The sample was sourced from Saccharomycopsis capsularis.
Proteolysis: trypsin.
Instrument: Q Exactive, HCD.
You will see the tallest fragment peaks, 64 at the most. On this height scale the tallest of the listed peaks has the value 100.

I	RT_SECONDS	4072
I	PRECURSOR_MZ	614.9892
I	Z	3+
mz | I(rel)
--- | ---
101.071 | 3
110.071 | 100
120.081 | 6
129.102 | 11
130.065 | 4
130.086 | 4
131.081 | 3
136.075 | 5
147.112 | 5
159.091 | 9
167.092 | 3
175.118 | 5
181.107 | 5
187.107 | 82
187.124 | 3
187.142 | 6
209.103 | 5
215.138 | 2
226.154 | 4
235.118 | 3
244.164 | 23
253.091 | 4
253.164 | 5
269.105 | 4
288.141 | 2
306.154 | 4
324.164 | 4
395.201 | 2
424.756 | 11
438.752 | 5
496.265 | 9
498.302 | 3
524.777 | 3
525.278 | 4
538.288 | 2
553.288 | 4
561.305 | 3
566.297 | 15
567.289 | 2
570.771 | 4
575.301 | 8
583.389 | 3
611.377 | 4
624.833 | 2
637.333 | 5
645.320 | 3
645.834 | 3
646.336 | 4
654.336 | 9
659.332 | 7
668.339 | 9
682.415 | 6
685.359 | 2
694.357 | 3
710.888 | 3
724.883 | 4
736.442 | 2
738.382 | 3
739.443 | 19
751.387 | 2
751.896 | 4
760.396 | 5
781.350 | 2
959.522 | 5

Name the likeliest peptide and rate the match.
LREVLAGHDGTWIAHPA (prob. 99%)

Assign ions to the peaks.
y(2) +PA at 187.107, y(3) +H at 324.164, y(4) +A at 395.201, y(6) +WI at 694.357, b(4) at 498.302, b(5) +L at 611.377, b(6) +A at 682.415, b(7) +G at 739.443, b(8)^2 +H at 438.752, b(9)^2 +D at 496.265, b(10)^2 +G at 524.777, b(11)^2 +T at 575.301, b(12)^2 +W at 668.339, b(13)^2 +I at 724.883, b(14)^2 +A at 760.396, y(3)-H2O at 306.154, b(2)-NH3 at 253.164, b(11)-H2O^2 at 566.297, b(12)-H2O^2 at 659.332, b(14)-H2O^2 at 751.387, b(14)-NH3^2 at 751.896, a(5) at 583.389, internal-AH-CO at 181.107, internal-AH at 209.103, internal-HP at 235.118, internal-HD at 253.091, H immonium at 110.071, W immonium at 159.091, b(10)^2 iso1 at 525.278

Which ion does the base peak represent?
The peak at m/z 110.071 is the ion H immonium, which here means the immonium ion of histidine.